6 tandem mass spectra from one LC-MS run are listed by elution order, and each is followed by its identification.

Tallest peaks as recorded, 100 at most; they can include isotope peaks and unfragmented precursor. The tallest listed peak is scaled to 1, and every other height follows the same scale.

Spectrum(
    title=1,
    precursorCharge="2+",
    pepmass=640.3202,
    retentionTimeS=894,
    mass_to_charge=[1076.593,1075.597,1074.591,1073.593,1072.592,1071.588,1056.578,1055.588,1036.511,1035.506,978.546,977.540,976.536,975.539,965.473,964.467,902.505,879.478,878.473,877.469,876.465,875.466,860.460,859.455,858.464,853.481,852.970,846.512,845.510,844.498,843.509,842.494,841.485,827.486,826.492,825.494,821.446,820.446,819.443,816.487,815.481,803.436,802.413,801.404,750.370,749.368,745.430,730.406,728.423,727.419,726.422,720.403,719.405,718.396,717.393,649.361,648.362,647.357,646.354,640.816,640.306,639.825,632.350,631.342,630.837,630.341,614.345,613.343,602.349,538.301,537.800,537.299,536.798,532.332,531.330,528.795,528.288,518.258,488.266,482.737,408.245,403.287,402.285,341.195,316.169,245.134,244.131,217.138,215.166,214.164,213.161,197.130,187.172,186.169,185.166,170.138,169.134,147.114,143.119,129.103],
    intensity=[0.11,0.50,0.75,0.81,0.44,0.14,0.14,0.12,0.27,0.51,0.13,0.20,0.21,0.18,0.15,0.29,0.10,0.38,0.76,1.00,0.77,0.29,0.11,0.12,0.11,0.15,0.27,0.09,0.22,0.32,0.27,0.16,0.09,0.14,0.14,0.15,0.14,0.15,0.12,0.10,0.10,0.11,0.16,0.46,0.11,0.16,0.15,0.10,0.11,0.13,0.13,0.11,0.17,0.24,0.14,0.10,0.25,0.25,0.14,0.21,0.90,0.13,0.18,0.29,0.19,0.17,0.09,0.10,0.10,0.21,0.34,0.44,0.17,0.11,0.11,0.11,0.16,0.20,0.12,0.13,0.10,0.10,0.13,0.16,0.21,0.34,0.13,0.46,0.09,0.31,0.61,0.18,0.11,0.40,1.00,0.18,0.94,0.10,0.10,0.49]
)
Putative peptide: LMAYGQQFHGK (near certain)
Formula: C58H86N16O15S; Matched intensity: 16%; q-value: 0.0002; Precursor neutral mass: 1278.626 Da
Fragment assignments:
1035.506: y9
129.103: y1-18
801.404: y7
217.138: a2
245.134: b2
964.467: y8
1036.511: y9 iso1
316.169: b3
518.258: y9^2
341.195: y3
802.413: y7 iso1
965.473: y8 iso1
482.737: y8^2
488.266: y4
147.114: y1

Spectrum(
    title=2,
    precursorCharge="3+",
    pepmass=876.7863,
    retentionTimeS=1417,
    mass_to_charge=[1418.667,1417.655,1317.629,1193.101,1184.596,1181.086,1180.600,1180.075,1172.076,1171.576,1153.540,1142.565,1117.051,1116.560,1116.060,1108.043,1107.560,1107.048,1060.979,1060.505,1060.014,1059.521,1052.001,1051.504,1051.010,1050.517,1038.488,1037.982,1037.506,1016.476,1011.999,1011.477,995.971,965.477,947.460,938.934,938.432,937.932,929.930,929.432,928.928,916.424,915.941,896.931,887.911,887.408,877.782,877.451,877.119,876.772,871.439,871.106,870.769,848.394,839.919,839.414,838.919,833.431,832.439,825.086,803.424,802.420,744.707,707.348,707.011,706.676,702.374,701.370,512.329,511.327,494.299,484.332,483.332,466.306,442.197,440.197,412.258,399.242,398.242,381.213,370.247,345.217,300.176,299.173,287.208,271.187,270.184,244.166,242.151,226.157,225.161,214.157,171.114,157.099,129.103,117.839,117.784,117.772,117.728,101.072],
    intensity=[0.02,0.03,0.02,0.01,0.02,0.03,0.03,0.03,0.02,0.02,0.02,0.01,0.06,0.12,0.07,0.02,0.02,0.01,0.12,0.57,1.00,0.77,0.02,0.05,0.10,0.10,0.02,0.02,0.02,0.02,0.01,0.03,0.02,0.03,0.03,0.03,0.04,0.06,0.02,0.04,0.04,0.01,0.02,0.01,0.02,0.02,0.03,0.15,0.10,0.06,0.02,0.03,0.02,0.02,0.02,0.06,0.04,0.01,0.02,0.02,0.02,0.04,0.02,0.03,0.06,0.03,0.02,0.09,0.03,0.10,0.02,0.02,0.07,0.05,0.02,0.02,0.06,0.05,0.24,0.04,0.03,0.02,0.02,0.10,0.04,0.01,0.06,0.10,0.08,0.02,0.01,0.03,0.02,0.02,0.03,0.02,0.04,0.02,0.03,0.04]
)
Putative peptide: VGLQIPQTDSRYPAHYTPGMATPK (near certain)
Formula: C117H182N32O35S; Matched intensity: 65%; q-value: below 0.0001; Precursor neutral mass: 2627.337 Da
Fragment assignments:
1060.014: y19^2 iso1
1059.521: y19^2
398.242: b4
1116.560: y20^2 iso1
511.327: b5
299.173: int GLQ
244.166: y2
1050.517: y19-18^2
701.370: y7
242.151: int LQ
1116.060: y20^2
483.332: a5
412.258: int GLQI
937.932: y17-18^2
270.184: b3
839.414: y15^2 iso1
399.242: b4 iso1
938.432: y17-18^2 iso1
838.919: y15^2
802.420: y8
101.072: immonium Q
381.213: b4-17
965.477: y9
938.934: y17-18^2 iso2
947.460: y9-18
129.103: a2
512.329: b5 iso1
871.106: p-17^3
1180.075: y21^2
214.157: int LQ-28
370.247: a4
157.099: b2
702.374: y7 iso1
887.911: y16-17^2
226.157: y2-18
839.919: y15^2 iso2
803.424: y8 iso1
345.217: y3
1171.576: y21-17^2
1172.076: y21-17^2 iso1
871.439: p-17^3 iso1
887.408: y16-18^2
171.114: int GL
484.332: a5 iso1
494.299: b5-17
442.197: int PQTD
1184.596: b22-17^2
870.769: p-18^3
832.439: b15^2
300.176: int GLQ iso1
271.187: b3 iso1
1142.565: b21^2
1193.101: b22^2
1107.048: b20^2

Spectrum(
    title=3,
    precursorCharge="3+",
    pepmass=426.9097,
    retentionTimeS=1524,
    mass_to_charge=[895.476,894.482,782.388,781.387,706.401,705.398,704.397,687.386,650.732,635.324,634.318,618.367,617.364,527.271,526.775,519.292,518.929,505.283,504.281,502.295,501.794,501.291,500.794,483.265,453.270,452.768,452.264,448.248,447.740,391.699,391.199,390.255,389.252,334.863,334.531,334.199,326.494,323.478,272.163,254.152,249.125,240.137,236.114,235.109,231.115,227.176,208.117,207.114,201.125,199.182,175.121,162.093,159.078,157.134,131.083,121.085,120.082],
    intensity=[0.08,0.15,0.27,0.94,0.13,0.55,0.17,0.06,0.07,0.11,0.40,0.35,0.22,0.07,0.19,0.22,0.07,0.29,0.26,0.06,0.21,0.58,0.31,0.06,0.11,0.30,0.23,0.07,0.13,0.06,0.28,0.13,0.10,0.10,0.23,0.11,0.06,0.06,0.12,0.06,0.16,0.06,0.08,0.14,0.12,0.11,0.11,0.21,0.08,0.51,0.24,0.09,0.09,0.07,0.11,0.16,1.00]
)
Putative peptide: LLSAIFDESKR (near certain)
Formula: C57H95N15O18; Matched intensity: 49%; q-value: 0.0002; Precursor neutral mass: 1277.707 Da
Fragment assignments:
120.082: immonium F
781.387: y6
199.182: a2
634.318: y5
391.199: y6^2
782.388: y6 iso1
175.121: y1
519.292: y4
526.775: y9^2
121.085: immonium F iso1
894.482: y7
447.740: y7^2
390.255: y3
272.163: int LSA
227.176: b2
131.083: int SA-28
635.324: y5 iso1
159.078: int SA
201.125: int LS
527.271: y9^2 iso1
254.152: int LSA-18
391.699: y6^2 iso1
483.265: y8^2

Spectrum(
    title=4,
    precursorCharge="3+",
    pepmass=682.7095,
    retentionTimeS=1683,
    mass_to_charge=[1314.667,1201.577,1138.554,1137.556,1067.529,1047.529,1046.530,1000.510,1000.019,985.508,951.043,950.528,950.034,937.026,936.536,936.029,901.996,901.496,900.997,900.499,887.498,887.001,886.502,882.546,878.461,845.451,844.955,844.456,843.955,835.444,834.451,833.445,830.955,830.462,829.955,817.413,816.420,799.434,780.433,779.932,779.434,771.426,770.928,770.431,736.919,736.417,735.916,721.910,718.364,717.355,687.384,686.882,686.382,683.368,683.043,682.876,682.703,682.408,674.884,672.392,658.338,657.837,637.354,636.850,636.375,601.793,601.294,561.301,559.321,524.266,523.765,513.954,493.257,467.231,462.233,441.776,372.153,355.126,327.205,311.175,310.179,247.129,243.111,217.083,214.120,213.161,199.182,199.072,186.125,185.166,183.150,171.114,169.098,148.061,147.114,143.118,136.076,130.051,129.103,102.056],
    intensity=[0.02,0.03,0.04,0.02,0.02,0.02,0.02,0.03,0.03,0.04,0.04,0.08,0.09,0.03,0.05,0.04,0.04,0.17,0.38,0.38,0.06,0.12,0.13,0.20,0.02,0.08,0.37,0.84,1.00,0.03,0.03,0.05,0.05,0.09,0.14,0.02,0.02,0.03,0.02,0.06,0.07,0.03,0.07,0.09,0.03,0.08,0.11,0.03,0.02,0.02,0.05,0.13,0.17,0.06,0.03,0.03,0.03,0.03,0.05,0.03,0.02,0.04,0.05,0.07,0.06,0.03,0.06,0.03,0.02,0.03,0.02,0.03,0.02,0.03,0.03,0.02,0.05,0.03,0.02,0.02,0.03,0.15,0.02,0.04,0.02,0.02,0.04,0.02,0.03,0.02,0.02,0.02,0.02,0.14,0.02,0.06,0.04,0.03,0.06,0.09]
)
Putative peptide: FAIREGGRTVGAGVVSEIVE (very likely)
Formula: C89H148N26O29; Matched intensity: 65%; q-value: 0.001; Precursor neutral mass: 2045.107 Da
Fragment assignments:
843.955: b17^2
844.456: b17^2 iso1
900.499: b18^2
900.997: b18^2 iso1
844.955: b17^2 iso2
686.382: b14^2
901.496: b18^2 iso2
247.129: y2
148.061: y1
686.882: b14^2 iso1
735.916: b15^2
102.056: immonium E
770.431: b16-18^2
950.034: b19^2
736.417: b15^2 iso1
845.451: b17^2 iso3
950.528: b19^2 iso1
770.928: b16-18^2 iso1
779.434: b16^2
636.850: b13^2
779.932: b16^2 iso1
637.354: b13^2 iso1
687.384: b14^2 iso2
901.996: b18^2 iso3
217.083: int SE
130.051: y1-18
835.444: b17-17^2
771.426: b16-18^2 iso2
736.919: b15^2 iso2
213.161: int IV
780.433: b16^2 iso2
199.072: int SE-18
327.205: int AGVV
185.166: int IV-28

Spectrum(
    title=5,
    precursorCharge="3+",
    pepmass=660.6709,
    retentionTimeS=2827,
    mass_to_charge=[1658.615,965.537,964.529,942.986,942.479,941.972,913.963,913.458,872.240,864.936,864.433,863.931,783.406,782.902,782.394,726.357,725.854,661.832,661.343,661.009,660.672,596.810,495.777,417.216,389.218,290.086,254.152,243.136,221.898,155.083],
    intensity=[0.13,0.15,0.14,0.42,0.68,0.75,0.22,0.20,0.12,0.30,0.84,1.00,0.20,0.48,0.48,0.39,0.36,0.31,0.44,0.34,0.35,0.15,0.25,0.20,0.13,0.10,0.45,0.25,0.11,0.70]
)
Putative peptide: PGVYLEESDNFDVALRR (very likely)
Formula: C87H134N24O29; Matched intensity: 90%; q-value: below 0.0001; Precursor neutral mass: 1978.991 Da
Fragment assignments:
863.931: y14^2
864.433: y14^2 iso1
941.972: y16^2
155.083: b2
942.479: y16^2 iso1
782.394: y13^2
782.902: y13^2 iso1
254.152: b3
661.343: p^3 iso2
942.986: y16^2 iso2
726.357: y12^2 iso1
725.854: y12^2
660.672: p^3
661.009: p^3 iso1
864.936: y14^2 iso2
495.777: y8^2
243.136: int LE
913.963: y15^2 iso1
913.458: y15^2
783.406: y13^2 iso2
417.216: b4
596.810: y10^2
389.218: a4

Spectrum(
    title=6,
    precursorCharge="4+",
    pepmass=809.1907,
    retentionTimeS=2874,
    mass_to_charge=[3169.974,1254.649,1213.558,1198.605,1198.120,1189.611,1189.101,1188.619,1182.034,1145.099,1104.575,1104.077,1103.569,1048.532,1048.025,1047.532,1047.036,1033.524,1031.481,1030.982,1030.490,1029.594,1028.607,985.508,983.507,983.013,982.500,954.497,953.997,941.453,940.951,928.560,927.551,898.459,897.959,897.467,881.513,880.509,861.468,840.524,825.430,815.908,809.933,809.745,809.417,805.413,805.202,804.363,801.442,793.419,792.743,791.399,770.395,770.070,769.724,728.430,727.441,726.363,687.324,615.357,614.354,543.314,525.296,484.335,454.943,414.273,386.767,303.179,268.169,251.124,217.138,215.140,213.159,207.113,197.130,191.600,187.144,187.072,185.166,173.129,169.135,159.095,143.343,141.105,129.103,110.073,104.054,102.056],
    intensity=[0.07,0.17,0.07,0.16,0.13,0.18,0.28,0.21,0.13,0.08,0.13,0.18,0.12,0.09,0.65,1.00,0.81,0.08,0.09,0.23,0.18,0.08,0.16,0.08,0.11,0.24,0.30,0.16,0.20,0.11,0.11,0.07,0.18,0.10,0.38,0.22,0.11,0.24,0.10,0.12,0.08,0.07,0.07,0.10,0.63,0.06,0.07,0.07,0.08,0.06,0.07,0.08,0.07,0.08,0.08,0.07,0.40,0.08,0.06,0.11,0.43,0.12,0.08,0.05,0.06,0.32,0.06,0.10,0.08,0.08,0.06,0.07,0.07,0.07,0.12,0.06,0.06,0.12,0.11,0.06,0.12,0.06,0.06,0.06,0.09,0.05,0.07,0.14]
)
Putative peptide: VLPWRLDPDRDFAPDLGELTSLLAEPAVK (near certain)
Formula: C148H233N37O44; Matched intensity: 61%; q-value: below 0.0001; Precursor neutral mass: 3232.734 Da
Fragment assignments:
1047.532: b18^2 iso1
1047.036: b18^2
1048.025: b18^2 iso2
614.354: y6
727.441: y7
414.273: y4
982.500: b17^2
1189.101: b21-17^2
880.509: b7
897.467: b15^2
1188.619: b21-18^2
953.997: b16^2
1104.077: b19^2 iso1
1189.611: b21-17^2 iso1
927.551: y9
954.497: b16^2 iso1
1028.607: y10
102.056: immonium E
1104.575: b19^2 iso2
543.314: y5
187.072: int GE
197.130: int LT-18
1103.569: b19^2
840.524: y8
615.357: y6 iso1
185.166: a2
881.513: b7 iso1
861.468: y24^3
129.103: y1-18
1048.532: b18^2 iso3
791.399: b13^2
525.296: y5-18
769.724: b20^3
268.169: int PAV
1145.099: b20-18^2
215.140: int LT
213.159: b2
928.560: y9 iso1
187.144: int LT-28
159.095: immonium W

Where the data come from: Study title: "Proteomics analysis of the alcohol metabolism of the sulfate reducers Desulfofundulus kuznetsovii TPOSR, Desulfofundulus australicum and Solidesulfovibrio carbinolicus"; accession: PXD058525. Experimental condition: material: cells; genotype: wild type; treatment: electron donor: ethanol; dose: 20 mM; medium: sulfate basal medium with cobalt and vitamin B12; time: mid-exponential phase. The digestion used trypsin. MS2 spectra: HCD, acquired on Orbitrap Exploris 480.